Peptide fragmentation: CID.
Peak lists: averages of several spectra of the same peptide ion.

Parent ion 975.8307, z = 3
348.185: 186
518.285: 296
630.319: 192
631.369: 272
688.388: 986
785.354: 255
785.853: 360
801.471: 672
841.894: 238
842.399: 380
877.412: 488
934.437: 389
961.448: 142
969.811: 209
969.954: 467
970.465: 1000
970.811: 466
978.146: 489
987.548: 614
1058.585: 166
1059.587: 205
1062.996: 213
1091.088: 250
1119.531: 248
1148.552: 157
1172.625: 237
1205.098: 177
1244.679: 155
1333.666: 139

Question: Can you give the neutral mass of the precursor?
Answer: 2924.470 Da, obtained as 3 × (m/z − 1.00728).

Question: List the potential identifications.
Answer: IM[Oxidation]QQIDEDHTLTQLANAWLGIAVGGSK
Confidence in the match: very strong
Lower-ranked matches: n/a

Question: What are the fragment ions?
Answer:
ion	m/z
b17++ isotope	970.47
y8+	688.39
y9+	801.47
y10+	987.55
b15++	877.41
b17++	969.95
b16++	934.44
b14++ isotope	842.40
b13++ isotope	785.85
y6+	518.29
y7+	631.37
b13++	785.35
b19++	1119.53
b14++	841.89
y12+	1172.63
b18++	1063.00
prec-H2O+++	969.81
y11+ isotope	1059.59
b5+	630.32
y4+	348.19
y23++	1205.10
y11+	1058.59